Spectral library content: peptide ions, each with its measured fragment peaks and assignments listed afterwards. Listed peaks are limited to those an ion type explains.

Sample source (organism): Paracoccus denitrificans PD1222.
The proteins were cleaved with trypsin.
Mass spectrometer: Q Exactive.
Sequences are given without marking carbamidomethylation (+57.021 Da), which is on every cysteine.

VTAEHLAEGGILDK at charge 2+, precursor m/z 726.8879
BEGIN PEAKS
110.072 35 imm(H)
129.103 39 y1-H2O
130.087 32 y1-NH3
147.113 67 y1
173.129 28 a2
183.113 26 b2-H2O
201.124 22 b2
254.150 43 b3-H2O
262.140 93 y2
375.224 55 y3
510.268 28 a5
526.791 44 y10++
538.263 46 b5
602.354 34 y6
626.831 29 y12++
651.347 44 b6
677.356 35 y13++
722.383 19 b7
731.393 27 y7
802.431 100 y8
851.426 25 b8
915.515 60 y9
965.471 38 b10
1052.572 41 y10
1078.553 34 b11
END PEAKS
ID confidence: high, 99%

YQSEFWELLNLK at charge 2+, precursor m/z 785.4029
BEGIN PEAKS
120.081 9 imm(F)
129.103 6 y1-H2O
130.087 2 y1-NH3
136.076 100 imm(Y)
147.113 7 y1
159.092 6 imm(W)
217.083 2 internal SE
228.135 5 internal LN
260.197 5 y2
264.134 2 a2
275.103 16 b2-NH3
292.130 29 b2
316.130 4 internal WE
341.220 2 internal LLN
357.213 2 y3-NH3
361.152 2 b3-H2O
364.150 4 internal SEF
374.241 14 y3
379.163 5 b3
429.215 2 internal WEL
463.197 2 internal EFW
487.325 11 y4
576.281 2 internal FWEL
600.410 11 y5
729.457 8 y6
915.533 12 y7
1191.643 2 y9
1278.672 22 y10
END PEAKS
ID confidence: high, 99%

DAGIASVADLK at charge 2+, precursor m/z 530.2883
BEGIN PEAKS
86.097 87 imm(L/I)
88.040 5 a1
129.102 11 y1-H2O
143.118 49 internal GI-CO
147.113 14 y1
159.076 76 a2
171.113 14 internal GI
187.072 62 b2
187.106 5 internal SV
242.150 8 internal AGI
244.093 100 b3
260.197 36 y2
286.140 6 internal VAD
329.182 28 a4
357.177 11 b4
373.172 6 internal SVAD
375.223 14 y3
446.262 15 y4
545.331 9 y5
632.362 27 y6
703.399 84 y7
816.487 5 y8
873.503 21 y9
END PEAKS
ID confidence: high, 99%

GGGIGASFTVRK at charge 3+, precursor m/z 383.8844
BEGIN PEAKS
84.082 13 imm(K-NH3)
86.097 100 imm(L/I)
87.056 19 a2
101.072 12 internal GA-CO
115.051 17 b2
120.081 24 imm(F)
129.066 11 internal GA
129.103 16 y1-H2O
130.087 7 y1-NH3
143.118 35 internal GI-CO
147.113 14 y1
171.113 7 internal GI
369.219 9 y6++
402.282 5 y3
433.248 22 y8++
503.331 14 y4
650.399 10 y5
737.431 12 y6
865.486 8 y8
END PEAKS
ID confidence: high, 99%

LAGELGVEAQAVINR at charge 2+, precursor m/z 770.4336
BEGIN PEAKS
157.134 50 a2
175.120 91 y1
185.129 52 b2
242.150 18 b3
371.192 52 b4
572.351 20 y5
900.494 88 y8
1056.586 100 y10
1169.654 53 y11
END PEAKS
ID confidence: fairly high, 90%

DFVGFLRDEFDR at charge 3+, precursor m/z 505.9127
BEGIN PEAKS
112.088 3 imm(R-NH3)
120.081 61 imm(F)
175.119 42 y1
177.102 4 internal GF-CO
205.097 3 internal GF
235.108 100 a2
263.103 32 b2
419.194 3 b4
566.261 9 b5
577.783 56 y9++
627.320 46 y10++
820.357 4 y6-NH3
END PEAKS
ID confidence: high, 99%